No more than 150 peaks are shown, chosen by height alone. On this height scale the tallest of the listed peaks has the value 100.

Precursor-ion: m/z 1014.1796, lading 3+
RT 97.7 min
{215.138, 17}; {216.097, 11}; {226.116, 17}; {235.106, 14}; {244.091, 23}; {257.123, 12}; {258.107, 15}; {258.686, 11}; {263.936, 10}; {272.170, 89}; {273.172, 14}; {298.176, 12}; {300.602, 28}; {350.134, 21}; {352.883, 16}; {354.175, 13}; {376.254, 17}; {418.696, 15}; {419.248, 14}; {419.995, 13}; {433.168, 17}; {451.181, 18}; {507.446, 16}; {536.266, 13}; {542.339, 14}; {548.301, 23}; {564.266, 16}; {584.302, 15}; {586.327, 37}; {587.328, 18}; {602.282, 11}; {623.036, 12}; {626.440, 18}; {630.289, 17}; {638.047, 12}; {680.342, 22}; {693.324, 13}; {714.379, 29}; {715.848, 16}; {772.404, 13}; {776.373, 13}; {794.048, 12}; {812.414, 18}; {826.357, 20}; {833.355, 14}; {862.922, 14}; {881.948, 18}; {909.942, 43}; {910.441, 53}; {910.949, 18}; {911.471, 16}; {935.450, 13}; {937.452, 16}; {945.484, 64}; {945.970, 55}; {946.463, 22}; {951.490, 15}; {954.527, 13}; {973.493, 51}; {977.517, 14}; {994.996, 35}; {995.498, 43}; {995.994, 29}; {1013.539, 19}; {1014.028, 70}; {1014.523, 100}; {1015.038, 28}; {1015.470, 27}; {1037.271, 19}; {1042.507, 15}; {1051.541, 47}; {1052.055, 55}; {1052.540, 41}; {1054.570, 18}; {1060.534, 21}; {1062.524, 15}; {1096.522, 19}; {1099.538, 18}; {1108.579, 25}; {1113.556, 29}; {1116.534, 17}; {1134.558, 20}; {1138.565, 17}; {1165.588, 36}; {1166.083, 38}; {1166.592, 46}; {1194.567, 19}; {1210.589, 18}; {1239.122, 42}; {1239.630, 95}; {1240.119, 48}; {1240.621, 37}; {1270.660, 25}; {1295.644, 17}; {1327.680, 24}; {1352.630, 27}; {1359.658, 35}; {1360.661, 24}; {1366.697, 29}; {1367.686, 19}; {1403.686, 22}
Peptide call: YADTLFDILVAGSMLAPGGTRIDDGDKTK, very high
Modifications: none | Monoisotopic mass: 3039.5223 Da | Mass error: -1.8 ppm | Share of listed intensity explained: 37% | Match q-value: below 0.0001 | Protein match: eIF5-mimic protein 1 (BZW2, Q9Y6E2) | Protein positions: 64-92 | Protein's organism: Homo sapiens | Measured neutral mass: 3039.517 Da | Residues the ladder does not order: Y1-A2, G12-S13, P17-D24, G25-D26, K27-K29
Explained peaks: y24^2 iso1 = 1239.630 | y19^2 = 945.484 | y18^2 iso1 = 910.441 | y21^2 = 1051.541 | y23^2 iso2 = 1166.592 | y18^2 = 909.942 | y20^2 iso1 = 995.498 | y24^2 = 1239.122 | y23^2 iso1 = 1166.083 | y23^2 = 1165.588 | y20^2 = 994.996 | y13 = 1359.658 | b13 = 1366.697 | y20^2 iso2 = 995.994 | y13 iso1 = 1360.661 | y5 = 548.301 | y13^2 = 680.342 | y27^2 = 1403.686 | b3 = 350.134 | b7 = 826.357 | b4 = 451.181 | y18^2 iso2 = 910.949 | y3 = 376.254 | b4-H2O = 433.168 | int APG = 226.116 | b5 = 564.266 | y14^2 = 715.848 | b2 = 235.106 | a5 = 536.266 | y15^2 = 772.404 | b6-H2O = 693.324 | int AGS = 216.097

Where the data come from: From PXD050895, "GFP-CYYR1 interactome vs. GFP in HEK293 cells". The biological source of the sample is Homo sapiens. The study asks which proteins interact with the previously uncharacterised protein CYYR1. HEK293 cells were transfected with GFP-CYYR1 or GFP alone, and lysates were purified on GFP-Trap resin and compared by label-free quantitative proteomics, with five biological replicates per condition. Sample conditions: strain: HEK293; material: cell lysate; extract: GFP-Trap affinity pull-down. The peptides come from proteins digested with trypsin. Fragmentation: HCD; instrument: Q Exactive HF-X.